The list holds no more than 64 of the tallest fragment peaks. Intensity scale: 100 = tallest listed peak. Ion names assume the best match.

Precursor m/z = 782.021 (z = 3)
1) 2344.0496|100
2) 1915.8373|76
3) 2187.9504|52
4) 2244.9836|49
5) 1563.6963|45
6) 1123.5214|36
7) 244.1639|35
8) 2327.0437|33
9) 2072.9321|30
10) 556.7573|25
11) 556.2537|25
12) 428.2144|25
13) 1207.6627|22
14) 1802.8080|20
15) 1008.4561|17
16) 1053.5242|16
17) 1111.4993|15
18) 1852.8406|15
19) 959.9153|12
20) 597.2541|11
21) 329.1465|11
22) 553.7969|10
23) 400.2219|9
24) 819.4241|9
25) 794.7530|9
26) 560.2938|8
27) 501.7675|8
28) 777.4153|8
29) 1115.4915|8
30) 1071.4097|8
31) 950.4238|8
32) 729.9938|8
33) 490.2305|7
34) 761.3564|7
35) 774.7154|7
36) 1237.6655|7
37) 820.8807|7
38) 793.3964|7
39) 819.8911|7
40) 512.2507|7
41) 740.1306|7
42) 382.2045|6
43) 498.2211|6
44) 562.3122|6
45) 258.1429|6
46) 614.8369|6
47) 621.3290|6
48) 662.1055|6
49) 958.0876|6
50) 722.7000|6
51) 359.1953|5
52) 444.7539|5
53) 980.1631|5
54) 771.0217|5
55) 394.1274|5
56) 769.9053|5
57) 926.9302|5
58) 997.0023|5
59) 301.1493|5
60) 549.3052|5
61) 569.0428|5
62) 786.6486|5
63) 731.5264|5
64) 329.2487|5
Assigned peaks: {"y2": 244.1639, "y3": 359.1953, "y4": 490.2305, "y14(2+)": 819.8911, "y17(2+)": 1008.4561, "y18": 2072.9321, "y19": 2187.9504, "y19(3+)": 729.9938, "y20": 2244.9836, "b4": 329.1465, "b5": 428.2144, "y16-CH4SO": 1852.8406, "y16-NH3(2+)": 950.4238, "a4": 301.1493, "a5": 400.2219, "precursor": 2344.0496}
Leading candidate: VGDGVDYTM(ox)DHSTAIYLMDPK
P(correct): 85%
Elemental formula: C101H154N24O36S2
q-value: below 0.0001
From protein: SCO1/SenC family protein (CCNA_00249, A0A0H3C446)
Residues the ladder does not order: D6-Y7, T8-L17, P20-K21

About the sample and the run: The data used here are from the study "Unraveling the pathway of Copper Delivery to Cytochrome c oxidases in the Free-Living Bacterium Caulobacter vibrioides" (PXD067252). Derived from Caulobacter vibrioides NA1000. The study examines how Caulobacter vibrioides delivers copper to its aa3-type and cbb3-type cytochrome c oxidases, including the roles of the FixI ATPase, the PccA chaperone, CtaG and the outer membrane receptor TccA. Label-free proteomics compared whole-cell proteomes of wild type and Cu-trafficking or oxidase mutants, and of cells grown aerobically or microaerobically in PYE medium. Sample conditions: strain: NA1000; material: whole cells. Digestion was done with trypsin. Run on timsTOF Pro.